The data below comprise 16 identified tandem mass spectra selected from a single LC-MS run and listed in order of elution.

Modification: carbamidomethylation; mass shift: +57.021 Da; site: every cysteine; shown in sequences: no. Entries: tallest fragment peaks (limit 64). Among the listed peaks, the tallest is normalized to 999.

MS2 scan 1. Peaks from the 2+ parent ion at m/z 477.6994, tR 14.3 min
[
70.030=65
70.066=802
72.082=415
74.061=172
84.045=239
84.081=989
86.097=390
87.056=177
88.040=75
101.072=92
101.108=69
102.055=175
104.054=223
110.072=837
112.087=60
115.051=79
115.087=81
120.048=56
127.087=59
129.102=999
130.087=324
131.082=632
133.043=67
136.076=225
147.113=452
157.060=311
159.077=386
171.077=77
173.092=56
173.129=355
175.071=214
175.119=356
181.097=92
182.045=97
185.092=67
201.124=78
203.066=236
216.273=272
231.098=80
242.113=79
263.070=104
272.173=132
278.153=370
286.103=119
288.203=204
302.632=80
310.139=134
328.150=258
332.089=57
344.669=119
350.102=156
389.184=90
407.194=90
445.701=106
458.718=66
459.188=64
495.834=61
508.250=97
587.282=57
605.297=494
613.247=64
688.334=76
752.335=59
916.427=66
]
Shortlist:
1) SDM(ox)PTEMK, probability 99%
Chemical formula: C37H63N9O16S2 | Backbone bonds with an ion: 5 of 7 | Protein: Tegumental protein (EmuJ_000372400, A0A068XW45) | Location: 11-18 | Order taken from the database: S1-D2, P4-T5
Ion assignments: 147.113 (y1 +K), 278.153 (y2 +M), 407.194 (y3 +E), 605.297 (y5 +PT), 752.335 (y6 +M(ox)), 203.066 (b2 +SD), 350.102 (b3 +M(ox)), 129.102 (y1-H2O), 130.087 (y1-NH3), 389.184 (y3-H2O), 587.282 (y5-H2O), 688.334 (y6-CH4SO), 286.103 (b3-CH4SO), 332.089 (b3-H2O), 613.247 (b6-CH4SO), 175.071 (a2), 445.701 (prec-CH4SO 2+), 310.139 (int. PTE-H2O), 328.150 (int. PTE), 459.188 (int. PTEM), 70.066 (immonium P), 74.061 (immonium T), 84.045 (immonium E-H2O), 84.081 (immonium K-NH3), 88.040 (immonium D), 101.108 (immonium K), 102.055 (immonium E), 104.054 (immonium M)

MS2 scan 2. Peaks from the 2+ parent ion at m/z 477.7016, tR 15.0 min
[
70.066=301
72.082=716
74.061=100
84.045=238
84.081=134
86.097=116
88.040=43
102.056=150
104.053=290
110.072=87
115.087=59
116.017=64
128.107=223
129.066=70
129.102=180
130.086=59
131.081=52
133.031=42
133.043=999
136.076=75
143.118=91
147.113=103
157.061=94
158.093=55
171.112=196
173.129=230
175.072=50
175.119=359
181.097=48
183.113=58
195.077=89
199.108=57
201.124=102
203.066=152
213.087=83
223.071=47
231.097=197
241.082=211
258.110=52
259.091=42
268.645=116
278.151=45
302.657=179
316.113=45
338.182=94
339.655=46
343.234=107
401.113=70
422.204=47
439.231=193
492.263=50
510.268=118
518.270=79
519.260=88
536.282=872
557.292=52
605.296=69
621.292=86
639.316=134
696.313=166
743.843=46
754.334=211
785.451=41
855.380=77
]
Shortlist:
1) EECPTYR, probability 99%
Chemical formula: C39H59N11O15S | Backbone bonds with an ion: 5 of 6 | Protein: Protein disulfide-isomerase (EmuJ_000094600, A0A087VY02) | Location: 306-312 | Order taken from the database: none
Ion assignments: 175.119 (y1 +R), 338.182 (y2 +Y), 439.231 (y3 +T), 536.282 (y4 +P), 268.645 (y4 2+), 696.313 (y5 +C), 259.091 (b2 +EE), 158.093 (y1-NH3), 422.204 (y3-NH3), 518.270 (y4-H2O), 519.260 (y4-NH3), 339.655 (y5-H2O 2+), 241.082 (b2-H2O), 401.113 (b3-H2O), 102.056 (a1), 231.097 (a2), 70.066 (immonium P), 74.061 (immonium T), 84.045 (immonium E-H2O), 133.043 (immonium C(cam)), 136.076 (immonium Y)

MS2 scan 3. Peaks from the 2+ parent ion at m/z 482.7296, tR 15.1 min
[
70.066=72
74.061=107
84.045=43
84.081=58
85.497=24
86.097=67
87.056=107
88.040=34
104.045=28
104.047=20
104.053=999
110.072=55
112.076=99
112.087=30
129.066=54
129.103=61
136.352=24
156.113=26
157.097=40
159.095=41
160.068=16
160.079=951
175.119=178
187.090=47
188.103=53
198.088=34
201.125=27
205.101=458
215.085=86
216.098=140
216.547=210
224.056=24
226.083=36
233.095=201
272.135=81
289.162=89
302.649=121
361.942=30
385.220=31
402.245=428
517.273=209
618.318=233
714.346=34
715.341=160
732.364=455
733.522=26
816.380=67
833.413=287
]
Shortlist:
1) MTNTDLNR, probability 99%
Chemical formula: C37H65N13O15S | Backbone bonds with an ion: 7 of 7 | Protein: Ribosomal protein l4 (EmuJ_000860300, A0A068YFM2) | Location: 365-372 | Order taken from the database: none
Ion assignments: 175.119 (y1 +R), 289.162 (y2 +N), 402.245 (y3 +L), 517.273 (y4 +D), 618.318 (y5 +T), 732.364 (y6 +N), 833.413 (y7 +T), 233.095 (b2 +MT), 272.135 (y2-NH3), 385.220 (y3-NH3), 714.346 (y6-H2O), 715.341 (y6-NH3), 816.380 (y7-NH3), 215.085 (b2-H2O), 205.101 (a2), 188.103 (int. TN-CO), 198.088 (int. TN-H2O), 216.098 (int. TN), 74.061 (immonium T), 86.097 (immonium L/I), 87.056 (immonium N), 88.040 (immonium D), 104.053 (immonium M), 112.087 (immonium R-NH3)

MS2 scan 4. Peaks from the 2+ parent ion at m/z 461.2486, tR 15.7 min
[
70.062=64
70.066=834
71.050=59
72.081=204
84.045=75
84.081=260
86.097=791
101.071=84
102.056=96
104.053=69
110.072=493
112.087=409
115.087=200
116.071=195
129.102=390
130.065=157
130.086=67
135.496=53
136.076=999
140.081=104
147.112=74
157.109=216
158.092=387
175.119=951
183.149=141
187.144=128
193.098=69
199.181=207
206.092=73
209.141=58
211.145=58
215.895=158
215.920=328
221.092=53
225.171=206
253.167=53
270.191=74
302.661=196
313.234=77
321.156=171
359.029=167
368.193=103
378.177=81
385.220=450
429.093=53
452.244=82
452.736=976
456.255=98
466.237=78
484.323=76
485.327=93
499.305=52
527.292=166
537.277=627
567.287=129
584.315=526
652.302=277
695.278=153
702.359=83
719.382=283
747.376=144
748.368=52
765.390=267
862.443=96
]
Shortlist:
1) RLDAAGYR, probability 99%
Chemical formula: C39H64N14O12 | Backbone bonds with an ion: 7 of 7 | Protein: Nervous system adducin (EmuJ_000240700, A0A087W1R4) | Location: 375-382 | Order taken from the database: none
Ion assignments: 175.119 (y1 +R), 466.237 (y4 +AGY), 537.277 (y5 +A), 652.302 (y6 +D), 765.390 (y7 +L), 270.191 (b2 +RL), 385.220 (b3 +D), 456.255 (b4 +A), 527.292 (b5 +A), 584.315 (b6 +G), 747.376 (b7 +Y), 157.109 (y1-H2O), 158.092 (y1-NH3), 321.156 (y2-NH3), 378.177 (y3-NH3), 748.368 (y7-NH3), 253.167 (b2-NH3), 368.193 (b3-NH3), 567.287 (b6-NH3), 719.382 (a7), 452.244 (prec-H2O 2+), 452.736 (prec-NH3 2+), 193.098 (int. GY-CO), 221.092 (int. GY), 86.097 (immonium L/I), 112.087 (immonium R-NH3), 136.076 (immonium Y)

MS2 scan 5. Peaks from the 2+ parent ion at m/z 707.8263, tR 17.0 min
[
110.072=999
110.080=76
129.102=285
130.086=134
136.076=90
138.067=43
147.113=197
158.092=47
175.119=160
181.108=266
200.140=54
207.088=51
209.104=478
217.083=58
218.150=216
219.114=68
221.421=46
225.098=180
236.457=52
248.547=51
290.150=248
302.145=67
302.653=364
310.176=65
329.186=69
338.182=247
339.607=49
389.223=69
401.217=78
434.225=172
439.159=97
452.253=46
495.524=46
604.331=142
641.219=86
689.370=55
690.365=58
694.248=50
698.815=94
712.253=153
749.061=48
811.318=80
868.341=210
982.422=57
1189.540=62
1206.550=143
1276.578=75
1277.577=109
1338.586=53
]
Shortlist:
1) HADDSDAVGISEAK, probability 99%
Chemical formula: C57H91N17O25 | Backbone bonds with an ion: 10 of 13 | Protein: Acidic leucine-rich nuclear phosphoprotein 32-related protein (ANP32) (EmuJ_001104800, A0A068YM90) | Location: 294-307 | Order taken from the database: S5-D6, S11-E12
Ion assignments: 147.113 (y1 +K), 218.150 (y2 +A), 434.225 (y4 +SE), 604.331 (y6 +GI), 1206.550 (y12), 1277.577 (y13 +A), 209.104 (b2 +HA), 439.159 (b4 +DD), 641.219 (b6 +SD), 712.253 (b7 +A), 811.318 (b8 +V), 868.341 (b9 +G), 129.102 (y1-H2O), 130.086 (y1-NH3), 200.140 (y2-H2O), 329.186 (y3-H2O), 694.248 (b7-H2O), 181.108 (a2), 698.815 (prec-H2O 2+), 217.083 (int. SE), 110.072 (immonium H)

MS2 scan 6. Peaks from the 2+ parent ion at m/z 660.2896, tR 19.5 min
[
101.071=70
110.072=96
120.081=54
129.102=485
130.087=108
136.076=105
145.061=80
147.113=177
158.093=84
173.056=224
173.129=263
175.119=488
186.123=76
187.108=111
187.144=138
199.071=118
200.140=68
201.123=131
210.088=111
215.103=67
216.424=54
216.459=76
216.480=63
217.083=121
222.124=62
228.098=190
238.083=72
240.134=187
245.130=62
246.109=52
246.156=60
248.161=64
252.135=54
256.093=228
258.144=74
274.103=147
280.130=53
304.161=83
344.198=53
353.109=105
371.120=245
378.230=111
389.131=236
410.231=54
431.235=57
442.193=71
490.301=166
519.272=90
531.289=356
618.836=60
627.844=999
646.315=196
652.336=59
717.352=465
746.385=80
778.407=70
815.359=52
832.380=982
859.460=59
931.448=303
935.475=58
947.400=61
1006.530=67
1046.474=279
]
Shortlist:
1) DGTDVDADNIER, probability 99%
Chemical formula: C51H82N16O25 | Backbone bonds with an ion: 9 of 11 | Protein: Caspase 3 apoptosis cysteine peptidase (EmuJ_000462900, A0A068Y2Q6) | Location: 120-131 | Order taken from the database: D1-G2, N9-I10
Ion assignments: 175.119 (y1 +R), 304.161 (y2 +E), 531.289 (y4 +NI), 646.315 (y5 +D), 717.352 (y6 +A), 832.380 (y7 +D), 931.448 (y8 +V), 1046.474 (y9 +D), 173.056 (b2 +DG), 274.103 (b3 +T), 389.131 (b4 +D), 158.093 (y1-NH3), 815.359 (y7-NH3), 256.093 (b3-H2O), 371.120 (b4-H2O), 145.061 (a2), 246.109 (a3), 187.108 (int. DV-CO), 199.071 (int. TD-H2O), 215.103 (int. DV), 217.083 (int. TD)

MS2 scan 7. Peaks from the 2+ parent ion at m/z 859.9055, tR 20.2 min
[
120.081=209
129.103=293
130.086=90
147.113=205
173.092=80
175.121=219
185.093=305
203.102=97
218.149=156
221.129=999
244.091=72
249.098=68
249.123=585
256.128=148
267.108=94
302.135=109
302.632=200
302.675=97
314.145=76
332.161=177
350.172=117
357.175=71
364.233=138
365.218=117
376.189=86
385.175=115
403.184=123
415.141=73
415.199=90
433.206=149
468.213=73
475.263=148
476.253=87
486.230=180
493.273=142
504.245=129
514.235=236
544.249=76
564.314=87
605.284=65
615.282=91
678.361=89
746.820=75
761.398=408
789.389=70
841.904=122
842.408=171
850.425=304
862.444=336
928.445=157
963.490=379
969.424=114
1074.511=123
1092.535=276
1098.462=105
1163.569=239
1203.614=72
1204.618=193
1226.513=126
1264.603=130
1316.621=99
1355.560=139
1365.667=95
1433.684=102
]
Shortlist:
1) LLHEQESYEDVSNR, probability 90%
Chemical formula: C72H111N21O28 | Backbone bonds with an ion: 8 of 13 | Protein: Small ribosomal subunit protein uS5m (A0A068Y2V0) | Location: 325-338 | Order taken from the database: S7-D10, S12-N13
Ion assignments: 175.121 (y1 +R), 376.189 (y3 +SN), 475.263 (y4 +V), 969.424 (y8), 1098.462 (y9 +E), 1226.513 (y10 +Q), 1355.560 (y11 +E), 746.820 (y12 2+ +H), 364.233 (b3 +LLH), 493.273 (b4 +E)

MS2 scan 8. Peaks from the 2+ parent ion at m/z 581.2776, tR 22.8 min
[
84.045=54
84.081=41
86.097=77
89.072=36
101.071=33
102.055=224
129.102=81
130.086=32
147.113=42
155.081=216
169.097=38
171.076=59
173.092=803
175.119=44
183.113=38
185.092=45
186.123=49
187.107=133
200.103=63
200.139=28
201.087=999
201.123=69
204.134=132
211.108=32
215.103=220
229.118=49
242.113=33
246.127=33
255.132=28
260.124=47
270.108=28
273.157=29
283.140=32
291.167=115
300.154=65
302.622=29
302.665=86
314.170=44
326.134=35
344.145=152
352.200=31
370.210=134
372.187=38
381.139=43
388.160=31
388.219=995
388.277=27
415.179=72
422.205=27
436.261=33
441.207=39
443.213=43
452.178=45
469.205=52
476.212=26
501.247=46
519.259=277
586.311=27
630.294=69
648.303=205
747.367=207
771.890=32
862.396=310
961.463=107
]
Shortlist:
1) AEVDVEMPSGK, probability 99%
Chemical formula: C48H80N12O19S | Backbone bonds with an ion: 9 of 10 | Protein: Protein AHNAK2 (EmuJ_000760400, A0A068YCK1) | Order taken from the database: A1-E2
Ion assignments: 147.113 (y1 +K), 204.134 (y2 +G), 291.167 (y3 +S), 388.219 (y4 +P), 519.259 (y5 +M), 648.303 (y6 +E), 747.367 (y7 +V), 862.396 (y8 +D), 961.463 (y9 +V), 201.087 (b2 +AE), 300.154 (b3 +V), 415.179 (b4 +D), 129.102 (y1-H2O), 130.086 (y1-NH3), 186.123 (y2-H2O), 187.107 (y2-NH3), 273.157 (y3-H2O), 370.210 (y4-H2O), 501.247 (y5-H2O), 630.294 (y6-H2O), 173.092 (a2), 185.092 (int. PS), 201.123 (int. EV-CO), 211.108 (int. EV-H2O), 215.103 (int. VD), 229.118 (int. EV), 242.113 (int. PSG), 314.170 (int. VDV), 326.134 (int. EVD-H2O), 344.145 (int. EVD), 443.213 (int. EVDV), 84.045 (immonium E-H2O), 84.081 (immonium K-NH3), 102.055 (immonium E)

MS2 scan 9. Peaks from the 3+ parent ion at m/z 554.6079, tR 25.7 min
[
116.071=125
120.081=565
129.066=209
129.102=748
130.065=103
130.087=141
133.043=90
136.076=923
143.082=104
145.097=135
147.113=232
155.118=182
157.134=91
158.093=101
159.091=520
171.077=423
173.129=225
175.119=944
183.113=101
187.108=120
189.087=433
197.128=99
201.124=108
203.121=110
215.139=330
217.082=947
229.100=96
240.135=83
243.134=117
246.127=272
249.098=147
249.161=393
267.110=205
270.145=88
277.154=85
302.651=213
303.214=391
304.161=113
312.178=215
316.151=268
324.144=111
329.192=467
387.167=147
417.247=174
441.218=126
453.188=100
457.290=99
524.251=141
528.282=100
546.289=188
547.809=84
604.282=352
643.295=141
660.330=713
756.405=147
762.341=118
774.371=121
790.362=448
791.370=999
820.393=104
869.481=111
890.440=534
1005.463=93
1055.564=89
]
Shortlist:
1) YLEHWLSM(ox)EKPGR, probability 90%
Chemical formula: C75H112N20O21S | Backbone bonds with an ion: 5 of 12 | Order taken from the database: Y1-L2, E3-L6, S7-E9, P11-G12
Ion assignments: 175.119 (y1 +R), 329.192 (y3 +PG), 457.290 (y4 +K), 820.393 (y7 +SM(ox)E), 277.154 (b2 +YL), 158.093 (y1-NH3), 869.481 (y8-CH4SO), 1055.564 (y9-CH4SO), 249.161 (a2), 453.188 (int. EHW), 136.076 (immonium Y), 159.091 (immonium W)
Probably mixed in: KDFEANGIWYEHR (3+), giving 312.178 (y2), 441.218 (y3), 604.282 (y4), 762.341 (b7), 790.362 (y5)

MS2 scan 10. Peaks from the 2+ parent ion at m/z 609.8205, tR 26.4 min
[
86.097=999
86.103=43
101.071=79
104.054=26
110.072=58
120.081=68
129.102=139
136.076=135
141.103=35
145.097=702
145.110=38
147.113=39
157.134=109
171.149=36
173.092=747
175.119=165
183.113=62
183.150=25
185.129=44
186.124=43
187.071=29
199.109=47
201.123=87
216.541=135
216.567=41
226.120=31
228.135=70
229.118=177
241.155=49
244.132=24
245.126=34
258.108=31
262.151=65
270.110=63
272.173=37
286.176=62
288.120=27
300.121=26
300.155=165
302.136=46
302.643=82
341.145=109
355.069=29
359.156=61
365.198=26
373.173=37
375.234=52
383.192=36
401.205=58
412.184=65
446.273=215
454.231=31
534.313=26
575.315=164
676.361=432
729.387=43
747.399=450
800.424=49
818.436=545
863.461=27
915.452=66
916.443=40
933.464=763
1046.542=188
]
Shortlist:
1) TAIDAATEAISR, probability 99%
Chemical formula: C50H87N15O20 | Backbone bonds with an ion: 10 of 11 | Protein: Dynein light chain (EmuJ_000684700, A0A068YAL1) | Location: 111-122 | Order taken from the database: T1-A2
Ion assignments: 175.119 (y1 +R), 262.151 (y2 +S), 375.234 (y3 +I), 446.273 (y4 +A), 575.315 (y5 +E), 676.361 (y6 +T), 747.399 (y7 +A), 818.436 (y8 +A), 933.464 (y9 +D), 1046.542 (y10 +I), 173.092 (b2 +TA), 286.176 (b3 +I), 401.205 (b4 +D), 245.126 (y2-NH3), 729.387 (y7-H2O), 365.198 (y7-H2O 2+), 800.424 (y8-H2O), 915.452 (y9-H2O), 916.443 (y9-NH3), 383.192 (b4-H2O), 454.231 (b5-H2O), 145.097 (a2), 157.134 (int. AI-CO), 183.113 (int. IS-H2O), 185.129 (int. AI), 187.071 (int. DA), 201.123 (int. IS), 229.118 (int. ID), 258.108 (int. DAA), 300.155 (int. AID), 302.136 (int. ATE), 359.156 (int. DAAT), 373.173 (int. AATE), 86.097 (immonium L/I)

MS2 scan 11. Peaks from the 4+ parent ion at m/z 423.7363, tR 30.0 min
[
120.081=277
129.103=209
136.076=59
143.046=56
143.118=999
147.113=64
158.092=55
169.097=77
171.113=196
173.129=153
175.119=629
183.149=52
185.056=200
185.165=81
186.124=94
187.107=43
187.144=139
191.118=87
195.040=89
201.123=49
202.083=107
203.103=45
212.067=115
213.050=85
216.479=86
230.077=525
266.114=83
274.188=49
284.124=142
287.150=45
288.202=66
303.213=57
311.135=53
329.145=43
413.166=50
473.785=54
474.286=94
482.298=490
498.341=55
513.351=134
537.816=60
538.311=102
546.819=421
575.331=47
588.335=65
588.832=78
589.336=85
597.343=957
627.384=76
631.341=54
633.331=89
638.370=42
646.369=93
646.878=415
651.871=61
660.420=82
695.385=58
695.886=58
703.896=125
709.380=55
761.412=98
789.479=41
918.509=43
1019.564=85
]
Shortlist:
1) AVDNVTEFRFPIKR, probability 99%
Chemical formula: C77H122N22O21 | Backbone bonds with an ion: 10 of 13 | Protein: Glutamate dehydrogenase (A0A068Y8H1) | Location: 77-90 | Order taken from the database: A1-V2, F8-R9, P11-I12
Ion assignments: 175.119 (y1 +R), 303.213 (y2 +K), 513.351 (y4 +PI), 660.420 (y5 +F), 482.298 (y7 2+ +FR), 546.819 (y8 2+ +E), 597.343 (y9 2+ +T), 646.878 (y10 2+ +V), 703.896 (y11 2+ +N), 761.412 (y12 2+ +D), 171.113 (b2 +AV), 158.092 (y1-NH3), 473.785 (y7-NH3 2+), 537.816 (y8-H2O 2+), 538.311 (y8-NH3 2+), 588.335 (y9-H2O 2+), 588.832 (y9-NH3 2+), 638.370 (y10-NH3 2+), 695.385 (y11-NH3 2+), 143.118 (a2), 173.129 (int. VT-CO), 201.123 (int. VT), 202.083 (int. DN-CO), 230.077 (int. DN), 329.145 (int. VDN), 120.081 (immonium F), 589.336 (y9-NH3 2+ M+1), 695.886 (y11-NH3 2+ M+1)

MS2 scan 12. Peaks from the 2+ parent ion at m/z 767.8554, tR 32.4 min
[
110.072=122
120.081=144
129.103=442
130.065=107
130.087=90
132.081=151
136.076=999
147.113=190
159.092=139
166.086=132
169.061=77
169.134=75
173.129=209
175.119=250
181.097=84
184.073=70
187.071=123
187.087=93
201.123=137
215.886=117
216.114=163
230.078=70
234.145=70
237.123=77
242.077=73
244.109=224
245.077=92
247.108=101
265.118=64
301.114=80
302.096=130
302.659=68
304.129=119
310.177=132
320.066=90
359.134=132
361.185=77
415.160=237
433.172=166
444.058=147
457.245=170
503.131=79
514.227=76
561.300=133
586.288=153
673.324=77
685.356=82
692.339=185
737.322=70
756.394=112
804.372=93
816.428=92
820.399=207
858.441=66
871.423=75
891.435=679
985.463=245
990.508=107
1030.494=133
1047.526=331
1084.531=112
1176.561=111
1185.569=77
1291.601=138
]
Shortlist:
1) GWDEGVAQMSLGER, probability 99%
Chemical formula: C64H99N19O23S | Backbone bonds with an ion: 10 of 13 | Protein: peptidylprolyl isomerase (EmuJ_000334550, A0A068XXR5) | Location: 58-71 | Order taken from the database: G1-W2, S10-L11, G12-E13
Ion assignments: 175.119 (y1 +R), 361.185 (y3 +GE), 561.300 (y5 +SL), 692.339 (y6 +M), 820.399 (y7 +Q), 891.435 (y8 +A), 990.508 (y9 +V), 1047.526 (y10 +G), 1176.561 (y11 +E), 1291.601 (y12 +D), 244.109 (b2 +GW), 359.134 (b3 +D), 457.245 (y4-NH3), 1030.494 (y10-NH3), 216.114 (a2), 302.096 (int. DEG), 159.092 (immonium W)
Probably mixed in: EGYTVNDAVEFYK (2+), giving 147.113 (y1), 187.071 (b2), 310.177 (y2), 586.288 (y4), 685.356 (y5), 756.394 (y6), 871.423 (y7), 985.463 (y8), 1084.531 (y9)

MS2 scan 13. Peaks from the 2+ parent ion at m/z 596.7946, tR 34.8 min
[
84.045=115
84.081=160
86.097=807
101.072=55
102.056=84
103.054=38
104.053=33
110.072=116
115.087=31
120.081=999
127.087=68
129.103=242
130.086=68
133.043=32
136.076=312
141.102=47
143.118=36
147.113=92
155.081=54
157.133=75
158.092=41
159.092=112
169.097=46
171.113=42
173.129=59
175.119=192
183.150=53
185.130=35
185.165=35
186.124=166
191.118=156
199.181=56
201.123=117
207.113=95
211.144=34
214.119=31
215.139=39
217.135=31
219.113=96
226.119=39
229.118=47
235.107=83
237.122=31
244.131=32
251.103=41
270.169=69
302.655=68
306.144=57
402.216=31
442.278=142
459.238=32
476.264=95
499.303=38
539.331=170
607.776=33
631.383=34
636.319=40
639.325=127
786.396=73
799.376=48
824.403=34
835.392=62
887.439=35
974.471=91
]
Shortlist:
1) FASTFYGPFR, probability 99%
Chemical formula: C59H77N13O14 | Backbone bonds with an ion: 6 of 9 | Protein: Delta-aminolevulinic acid dehydratase (EmuJ_000471300, A0A068XYG4) | Location: 231-240 | Order taken from the database: F1-A2, G7-F9
Ion assignments: 175.119 (y1 +R), 476.264 (y4 +GPF), 639.325 (y5 +Y), 786.396 (y6 +F), 887.439 (y7 +T), 974.471 (y8 +S), 219.113 (b2 +FA), 306.144 (b3 +S), 158.092 (y1-NH3), 402.216 (y3-NH3), 459.238 (y4-NH3), 191.118 (a2), 120.081 (immonium F), 136.076 (immonium Y)

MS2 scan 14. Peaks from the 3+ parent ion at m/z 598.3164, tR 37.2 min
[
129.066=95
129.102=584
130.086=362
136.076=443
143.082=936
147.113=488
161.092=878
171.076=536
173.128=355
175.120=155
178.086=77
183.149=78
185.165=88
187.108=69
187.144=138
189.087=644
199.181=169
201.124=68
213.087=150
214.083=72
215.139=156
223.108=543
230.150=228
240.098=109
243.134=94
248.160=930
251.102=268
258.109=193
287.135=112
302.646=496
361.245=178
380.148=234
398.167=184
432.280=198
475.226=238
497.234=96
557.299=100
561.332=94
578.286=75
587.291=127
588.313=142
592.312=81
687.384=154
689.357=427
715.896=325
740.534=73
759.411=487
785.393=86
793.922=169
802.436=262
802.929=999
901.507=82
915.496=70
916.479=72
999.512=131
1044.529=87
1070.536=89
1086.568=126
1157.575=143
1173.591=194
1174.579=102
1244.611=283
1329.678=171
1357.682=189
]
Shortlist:
1) STSSGSLRDVLEEAITK, probability 99%
Chemical formula: C74H129N21O30 | Backbone bonds with an ion: 8 of 16 | Protein: Citrate synthase (EmuJ_001028500, A0A068YK77) | Location: 28-44 | Order taken from the database: S1-T2, S6-E13
Ion assignments: 147.113 (y1 +K), 248.160 (y2 +T), 361.245 (y3 +I), 432.280 (y4 +A), 687.384 (y12 2+), 715.896 (y13 2+ +G), 759.411 (y14 2+ +S), 802.929 (y15 2+ +S), 189.087 (b2 +ST), 129.102 (y1-H2O), 130.086 (y1-NH3), 230.150 (y2-H2O), 793.922 (y15-H2O 2+), 171.076 (b2-H2O), 258.109 (b3-H2O), 161.092 (a2), 592.312 (prec-H2O 3+), 173.128 (int. SL-CO), 187.144 (int. IT-CO), 201.124 (int. SL), 215.139 (int. IT), 243.134 (int. LE)

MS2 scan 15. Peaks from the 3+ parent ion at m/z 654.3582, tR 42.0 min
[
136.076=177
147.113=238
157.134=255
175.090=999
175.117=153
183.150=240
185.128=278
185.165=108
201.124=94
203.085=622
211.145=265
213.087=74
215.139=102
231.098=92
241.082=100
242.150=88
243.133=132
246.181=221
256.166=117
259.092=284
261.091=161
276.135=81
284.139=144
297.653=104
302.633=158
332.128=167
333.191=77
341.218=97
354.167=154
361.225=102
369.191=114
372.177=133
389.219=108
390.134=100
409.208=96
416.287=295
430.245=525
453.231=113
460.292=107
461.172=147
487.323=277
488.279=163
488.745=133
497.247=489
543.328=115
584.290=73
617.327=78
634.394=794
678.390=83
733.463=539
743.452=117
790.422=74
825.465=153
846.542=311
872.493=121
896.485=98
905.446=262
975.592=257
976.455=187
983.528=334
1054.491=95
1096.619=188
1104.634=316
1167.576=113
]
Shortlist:
1) RPDQPPVDALETVLPWK, probability 99%
Chemical formula: C90H141N23O26 | Backbone bonds with an ion: 12 of 16 | Protein: Solute carrier family 13 (A0A0S4MJK8) | Location: 389-405 | Order taken from the database: R1-D3, P6-V7, T12-V13
Ion assignments: 147.113 (y1 +K), 333.191 (y2 +W), 430.245 (y3 +P), 543.328 (y4 +L), 743.452 (y6 +TV), 872.493 (y7 +E), 369.191 (b3 +RPD), 497.247 (b4 +Q), 297.653 (b5 2+ +P), 790.422 (b7 +PV), 905.446 (b8 +D), 453.231 (b8 2+), 488.745 (b9 2+ +A)
Probably mixed in: AMEELVFAGLVK (2+), giving 203.085 (b2), 246.181 (y2), 332.128 (b3), 416.287 (y4), 461.172 (b4), 487.323 (y5), 634.394 (y6), 733.463 (y7), 846.542 (y8), 975.592 (y9), 1104.634 (y10)

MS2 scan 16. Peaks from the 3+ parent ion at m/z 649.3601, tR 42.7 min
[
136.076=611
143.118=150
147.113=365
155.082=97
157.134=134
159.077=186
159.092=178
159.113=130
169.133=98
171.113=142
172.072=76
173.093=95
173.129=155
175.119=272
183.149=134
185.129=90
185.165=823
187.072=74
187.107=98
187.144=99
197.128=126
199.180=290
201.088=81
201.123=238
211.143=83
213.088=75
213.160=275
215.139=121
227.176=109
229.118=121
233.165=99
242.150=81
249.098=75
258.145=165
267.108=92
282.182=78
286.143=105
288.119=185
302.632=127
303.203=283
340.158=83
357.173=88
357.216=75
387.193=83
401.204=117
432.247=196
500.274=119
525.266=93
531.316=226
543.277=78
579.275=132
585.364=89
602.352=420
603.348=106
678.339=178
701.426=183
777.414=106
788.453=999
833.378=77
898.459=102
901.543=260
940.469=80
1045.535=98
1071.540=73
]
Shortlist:
1) VISAELNGNFISVAVEGVK, probability 99%
Chemical formula: C87H144N22O28 | Backbone bonds with an ion: 11 of 18 | Protein: Dihydrolipoyl dehydrogenase (EmuJ_000870200, A0A068Y997) | Location: 264-282 | Order taken from the database: V1-I2, S3-E5, L6-N9, G17-V18
Ion assignments: 147.113 (y1 +K), 303.203 (y3 +GV), 432.247 (y4 +E), 531.316 (y5 +V), 602.352 (y6 +A), 701.426 (y7 +V), 788.453 (y8 +S), 901.543 (y9 +I), 213.160 (b2 +VI), 500.274 (b5 +SAE), 898.459 (b9), 1045.535 (b10 +F), 282.182 (b3-H2O), 185.165 (a2), 143.118 (int. VA-CO), 159.077 (int. SA), 159.113 (int. SV-CO), 171.113 (int. VA), 172.072 (int. NG), 173.093 (int. AE-CO), 173.129 (int. IS-CO), 187.072 (int. EG), 187.107 (int. SV), 201.088 (int. AE), 201.123 (int. IS), 229.118 (int. VE), 258.145 (int. SVA), 286.143 (int. VEG), 288.119 (int. SAE), 357.216 (int. SVAV), 401.204 (int. ISAE)

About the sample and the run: Sample species: Echinococcus multilocularis. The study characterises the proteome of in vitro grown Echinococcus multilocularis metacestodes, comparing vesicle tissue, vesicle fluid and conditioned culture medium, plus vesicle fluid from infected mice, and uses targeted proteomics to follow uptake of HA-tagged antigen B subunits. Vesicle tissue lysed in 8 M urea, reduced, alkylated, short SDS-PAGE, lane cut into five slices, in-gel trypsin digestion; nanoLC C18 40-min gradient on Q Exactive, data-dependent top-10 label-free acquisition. Experimental condition: material: metacestode vesicle tissue; method: nanoLC C18, Q Exactive, data-dependent label-free. Proteins were subjected to digestion with trypsin. The peptide ions were fragmented by HCD.